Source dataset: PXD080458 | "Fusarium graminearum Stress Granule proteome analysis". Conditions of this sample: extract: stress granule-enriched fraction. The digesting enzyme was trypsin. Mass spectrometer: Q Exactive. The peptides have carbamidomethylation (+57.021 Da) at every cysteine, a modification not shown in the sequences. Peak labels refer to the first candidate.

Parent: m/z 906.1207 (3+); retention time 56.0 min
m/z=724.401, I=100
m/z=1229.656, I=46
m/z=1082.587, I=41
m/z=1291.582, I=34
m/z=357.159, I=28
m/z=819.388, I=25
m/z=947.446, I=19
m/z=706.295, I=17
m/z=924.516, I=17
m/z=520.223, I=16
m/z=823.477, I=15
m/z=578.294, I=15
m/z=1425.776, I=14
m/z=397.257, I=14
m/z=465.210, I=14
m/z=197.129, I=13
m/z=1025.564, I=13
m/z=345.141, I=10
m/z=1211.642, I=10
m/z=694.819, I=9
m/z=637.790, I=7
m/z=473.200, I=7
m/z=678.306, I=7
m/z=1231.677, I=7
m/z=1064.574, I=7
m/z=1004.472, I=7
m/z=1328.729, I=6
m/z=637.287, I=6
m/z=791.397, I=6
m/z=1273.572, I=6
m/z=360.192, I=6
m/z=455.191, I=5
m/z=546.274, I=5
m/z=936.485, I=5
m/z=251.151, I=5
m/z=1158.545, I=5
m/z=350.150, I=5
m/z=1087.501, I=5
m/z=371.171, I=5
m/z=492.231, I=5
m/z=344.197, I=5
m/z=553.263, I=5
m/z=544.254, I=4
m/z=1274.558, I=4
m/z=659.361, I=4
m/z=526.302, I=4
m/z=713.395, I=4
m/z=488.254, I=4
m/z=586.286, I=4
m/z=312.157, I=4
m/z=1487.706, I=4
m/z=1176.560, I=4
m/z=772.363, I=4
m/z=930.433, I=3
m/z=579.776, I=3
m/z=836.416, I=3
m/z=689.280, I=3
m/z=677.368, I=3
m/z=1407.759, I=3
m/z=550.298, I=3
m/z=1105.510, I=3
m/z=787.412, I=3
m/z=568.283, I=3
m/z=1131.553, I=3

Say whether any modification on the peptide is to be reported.
The answer is no.

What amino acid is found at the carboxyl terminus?
Lysine [K].

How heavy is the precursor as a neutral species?
It comes to 2715.340 Da, via (m/z − 1.00728) × 3.

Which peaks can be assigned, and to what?
y(3)+ = 397.257 | y(4)+ = 526.302 | y(6)+ = 724.401 | y(7)+ = 823.477 | y(8)+ = 924.516 | y(9)+ = 1025.564 | y(10)+ = 1082.587 | y(11)+ = 1229.656 | y(12)+ = 1328.729 | y(13)+ = 1425.776 | y(13)++ = 713.395 | b(3)+ = 357.159 | b(4)+ = 520.223 | b(6)+ = 819.388 | b(7)+ = 947.446 | b(8)+ = 1004.472 | b(9)+ = 1105.510 | b(10)+ = 1176.560 | b(11)+ = 1291.582 | b(13)+ = 1487.706 | y(10)-H2O+ = 1064.574 | y(11)-H2O+ = 1211.642 | y(13)-H2O+ = 1407.759 | b(9)-H2O+ = 1087.501 | b(10)-H2O+ = 1158.545 | b(11)-H2O+ = 1273.572 | b(11)-NH3+ = 1274.558 | a(4)+ = 492.231 | a(6)+ = 791.397 | internal-PV = 197.129 | internal-HI = 251.151 | internal-DPV = 312.157 | internal-PVF = 344.197 | internal-GTAD = 345.141 | internal-YW = 350.150 | internal-PVY = 360.192 | internal-PTEH = 465.210 | internal-PVYW = 546.274 | internal-PTEHI = 578.294 | internal-PVYWL = 659.361 | internal-PVYWLQ = 787.412

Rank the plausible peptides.
CPVYWLQGTADPVFGTTVPTEHIK
P(correct): 85%
Not ruled out: PCVYWLQGTADPVFGTTVPTEHIK (10%)
These differ by one swap of neighbours.

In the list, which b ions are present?
b3, b4, b6, b7, b8, b9, b10, b11 and b13.

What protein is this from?
AB hydrolase-1 domain-containing protein (FUG_LOCUS89299, A0A2H3HI74, Gibberella zeae), residues 234 to 257.

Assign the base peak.
m/z 724.401 represents y(6)+, namely the last 6 residues (PTEHIK), charge 1+.

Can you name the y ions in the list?
y3, y4, y6, y7, y8, y9, y10, y11, y12 and y13.